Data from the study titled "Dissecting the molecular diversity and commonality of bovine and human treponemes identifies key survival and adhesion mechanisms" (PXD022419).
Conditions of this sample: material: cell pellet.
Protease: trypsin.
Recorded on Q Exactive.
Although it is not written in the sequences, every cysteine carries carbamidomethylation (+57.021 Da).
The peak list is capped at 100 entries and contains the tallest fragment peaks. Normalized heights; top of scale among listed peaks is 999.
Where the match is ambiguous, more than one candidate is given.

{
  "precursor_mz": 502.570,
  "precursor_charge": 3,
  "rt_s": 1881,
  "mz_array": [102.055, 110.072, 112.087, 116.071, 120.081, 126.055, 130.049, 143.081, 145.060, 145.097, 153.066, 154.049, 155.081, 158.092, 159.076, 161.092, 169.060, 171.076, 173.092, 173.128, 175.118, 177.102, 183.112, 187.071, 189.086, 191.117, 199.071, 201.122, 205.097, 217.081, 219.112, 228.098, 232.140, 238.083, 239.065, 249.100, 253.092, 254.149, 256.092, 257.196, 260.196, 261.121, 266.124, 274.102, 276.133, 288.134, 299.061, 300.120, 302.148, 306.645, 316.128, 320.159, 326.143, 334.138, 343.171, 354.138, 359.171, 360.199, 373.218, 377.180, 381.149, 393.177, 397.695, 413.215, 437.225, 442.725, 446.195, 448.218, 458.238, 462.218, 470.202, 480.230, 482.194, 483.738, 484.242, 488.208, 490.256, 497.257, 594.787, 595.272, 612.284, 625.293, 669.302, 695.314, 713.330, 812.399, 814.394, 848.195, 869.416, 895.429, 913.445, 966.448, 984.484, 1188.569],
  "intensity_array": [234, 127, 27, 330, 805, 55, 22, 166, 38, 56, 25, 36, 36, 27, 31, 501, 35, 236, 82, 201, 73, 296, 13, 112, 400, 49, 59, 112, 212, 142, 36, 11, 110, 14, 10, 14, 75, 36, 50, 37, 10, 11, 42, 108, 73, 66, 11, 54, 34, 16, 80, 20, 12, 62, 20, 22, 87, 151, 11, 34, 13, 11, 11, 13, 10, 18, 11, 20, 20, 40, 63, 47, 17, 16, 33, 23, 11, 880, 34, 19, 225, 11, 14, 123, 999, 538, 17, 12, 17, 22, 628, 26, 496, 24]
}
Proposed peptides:
- TSEGFATVTDHQGR	0.99
Mods: none
Theoretical neutral mass: 1504.6906 Da
Explained intensity: 87%
Bonds covered: 11 of 13
Precursor neutral mass: 1504.688 Da
Order taken from the database: T1-S2, G4-F5
Fragment assignments: imm(E) at 102.055; imm(H) at 110.072; imm(R-NH3) at 112.087; imm(F) at 120.081; internal AT-CO at 145.097; internal AT-H2O at 155.081; y1-NH3 at 158.092; internal EG-CO at 159.076; a2 at 161.092; internal EG-H2O at 169.060; b2-H2O at 171.076; internal AT at 173.092; internal TV-CO at 173.128; y1 at 175.118; internal GF-CO at 177.102; internal TV-H2O at 183.112; internal EG at 187.071; b2 at 189.086; internal FA-CO at 191.117; internal SE-H2O at 199.071; internal TV at 201.122; internal GF at 205.097; internal SE at 217.081; internal FA at 219.112; y2 at 232.140; internal DH at 253.092; internal SEG-H2O at 256.092; internal HQ at 266.124; internal SEG at 274.102; internal GFA at 276.133; b3-H2O at 300.120; internal FAT-H2O at 302.148; y5^2+ at 306.645; internal EGF-H2O at 316.128; internal FAT at 320.159; internal EGF at 334.138; y3-NH3 at 343.171; internal TDH at 354.138; y3 at 360.199; internal GFAT at 377.180; internal DHQ at 381.149; y7-H2O^2+ at 397.695; y8-H2O^2+ at 448.218; y4-NH3 at 480.230; y9-H2O^2+ at 483.738; y4 at 497.257; y11^2+ at 594.787; y5 at 612.284; y6-H2O at 695.314; y6 at 713.330; y7 at 812.399; y8-H2O at 895.429; y8 at 913.445; y9 at 984.484; y11 at 1188.569